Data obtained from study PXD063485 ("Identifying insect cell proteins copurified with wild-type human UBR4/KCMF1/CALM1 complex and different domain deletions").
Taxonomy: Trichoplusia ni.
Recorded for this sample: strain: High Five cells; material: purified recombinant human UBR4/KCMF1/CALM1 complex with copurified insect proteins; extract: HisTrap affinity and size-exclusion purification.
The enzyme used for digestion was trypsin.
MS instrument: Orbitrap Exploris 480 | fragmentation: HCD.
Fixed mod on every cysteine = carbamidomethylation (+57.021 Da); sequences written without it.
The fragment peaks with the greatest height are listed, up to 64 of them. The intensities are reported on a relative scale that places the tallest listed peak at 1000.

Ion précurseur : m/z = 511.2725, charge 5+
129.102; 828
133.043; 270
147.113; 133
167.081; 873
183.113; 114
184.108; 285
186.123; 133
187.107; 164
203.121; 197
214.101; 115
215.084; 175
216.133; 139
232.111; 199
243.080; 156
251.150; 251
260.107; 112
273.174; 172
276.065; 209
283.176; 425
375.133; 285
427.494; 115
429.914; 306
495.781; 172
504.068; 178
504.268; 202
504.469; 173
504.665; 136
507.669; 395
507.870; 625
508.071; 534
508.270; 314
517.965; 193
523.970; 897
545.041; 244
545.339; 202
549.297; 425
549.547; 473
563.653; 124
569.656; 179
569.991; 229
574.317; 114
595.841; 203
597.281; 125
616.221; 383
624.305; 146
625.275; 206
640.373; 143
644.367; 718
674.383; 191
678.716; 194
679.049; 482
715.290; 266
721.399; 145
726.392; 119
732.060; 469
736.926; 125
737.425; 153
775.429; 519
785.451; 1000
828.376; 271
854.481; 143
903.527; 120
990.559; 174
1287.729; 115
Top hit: QMVCDVLHPGKPTVSKTEIREK (confidence 0.99)
Mods: only the fixed ones
Intensity explained: 70%
Bonds covered: 15 of 21
Taxon: Trichoplusia ni
Neutral mass: 2551.326 Da
What each peak is:
129.102; 828 (y1-H2O)
133.043; 270 (immonium C(cam))
147.113; 133 (y1)
167.081; 873 (none)
183.113; 114 (none)
184.108; 285 (none)
186.123; 133 (int GK)
187.107; 164 (int VS)
203.121; 197 (none)
214.101; 115 (none)
215.084; 175 (none)
216.133; 139 (int SK)
232.111; 199 (a2)
243.080; 156 (b2-NH3)
251.150; 251 (int LH)
260.107; 112 (b2)
273.174; 172 (y4++)
276.065; 209 (int CD)
283.176; 425 (int PGK)
375.133; 285 (int VCD)
427.494; 115 (none)
429.914; 306 (y11+++)
495.781; 172 (y8++)
504.068; 178 (none)
504.268; 202 (none)
504.469; 173 (none)
504.665; 136 (none)
507.669; 395 (prec-H2O^5)
507.870; 625 (prec-NH3^5)
508.071; 534 (prec-NH3^5 iso1)
508.270; 314 (prec-NH3^5 iso2)
517.965; 193 (none)
523.970; 897 (y14+++)
545.041; 244 (none)
545.339; 202 (y4)
549.297; 425 (none)
549.547; 473 (none)
563.653; 124 (none)
569.656; 179 (y15+++)
569.991; 229 (y15+++ iso1)
574.317; 114 (none)
595.841; 203 (y10++)
597.281; 125 (none)
616.221; 383 (b5-H2O)
624.305; 146 (b11-H2O++)
625.275; 206 (none)
640.373; 143 (y17+++)
644.367; 718 (y11++)
674.383; 191 (y5)
678.716; 194 (y18+++)
679.049; 482 (none)
715.290; 266 (b6-H2O)
721.399; 145 (none)
726.392; 119 (none)
732.060; 469 (y19+++)
736.926; 125 (y13++)
737.425; 153 (y13++ iso1)
775.429; 519 (y6)
785.451; 1000 (y14++)
828.376; 271 (b7-H2O)
854.481; 143 (none)
903.527; 120 (y7)
990.559; 174 (y8)
1287.729; 115 (y11)